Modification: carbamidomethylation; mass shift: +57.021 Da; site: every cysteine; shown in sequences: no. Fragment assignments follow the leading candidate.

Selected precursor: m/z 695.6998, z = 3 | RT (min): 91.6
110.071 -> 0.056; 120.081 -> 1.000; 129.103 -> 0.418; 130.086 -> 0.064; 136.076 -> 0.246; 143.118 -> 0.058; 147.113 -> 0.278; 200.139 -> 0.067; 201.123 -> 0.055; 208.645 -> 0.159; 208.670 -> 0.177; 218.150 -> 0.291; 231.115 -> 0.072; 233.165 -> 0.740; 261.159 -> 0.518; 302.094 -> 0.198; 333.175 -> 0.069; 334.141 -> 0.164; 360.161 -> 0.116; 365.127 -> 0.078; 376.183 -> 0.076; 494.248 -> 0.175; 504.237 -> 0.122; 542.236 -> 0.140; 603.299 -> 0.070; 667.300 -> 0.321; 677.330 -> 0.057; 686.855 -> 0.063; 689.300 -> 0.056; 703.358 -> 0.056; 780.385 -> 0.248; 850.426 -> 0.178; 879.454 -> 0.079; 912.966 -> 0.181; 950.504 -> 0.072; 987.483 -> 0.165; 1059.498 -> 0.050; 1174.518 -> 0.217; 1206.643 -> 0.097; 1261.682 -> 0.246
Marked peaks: 120.081 (immonium F); 129.103 (y1-H2O); 130.086 (y1-NH3); 136.076 (immonium Y); 147.113 (y1); 200.139 (AK internal); 233.165 (a2); 261.159 (b2); 365.127 (FGC internal); 376.183 (y3); 504.237 (y4); 667.300 (y5); 780.385 (y6); 879.454 (y7); 912.966 (b16^2); 950.504 (y8); 1206.643 (b11); 1261.682 (y11)
Proposed peptide: FLFGCAKPTIAVLYQDNK
Confidence: confident
Mods: only the fixed ones | Formula: C97H149N23O26S | Calculated mass: 2084.0765 Da | Error: +0.5 ppm | Explained intensity: 65% | Backbone bonds with an ion: 10 of 17 | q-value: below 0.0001 | Precursor neutral mass: 2084.078 Da | Residues whose order the peaks leave open: F1-L2, F3-K7, P8-I10
Probable second peptide in the scan: DAFAHFGDVVDAK (2+, m/z 696.33): 218.150 (y2); 333.175 (y3); 334.141 (b3); 542.236 (b5); 689.300 (b6); 703.358 (y7); 850.426 (y8); 987.483 (y9); 1174.518 (b11)

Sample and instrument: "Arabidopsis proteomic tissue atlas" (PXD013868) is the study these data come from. The sample was sourced from Arabidopsis thaliana. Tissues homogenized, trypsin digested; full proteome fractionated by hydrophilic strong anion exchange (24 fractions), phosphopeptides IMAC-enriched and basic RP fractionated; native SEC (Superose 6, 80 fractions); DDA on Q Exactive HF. Recorded for this sample: strain: Columbia-0; genotype: wild type. Proteins were proteolysed with trypsin. Fragment spectra were generated by HCD and measured on Q Exactive HF.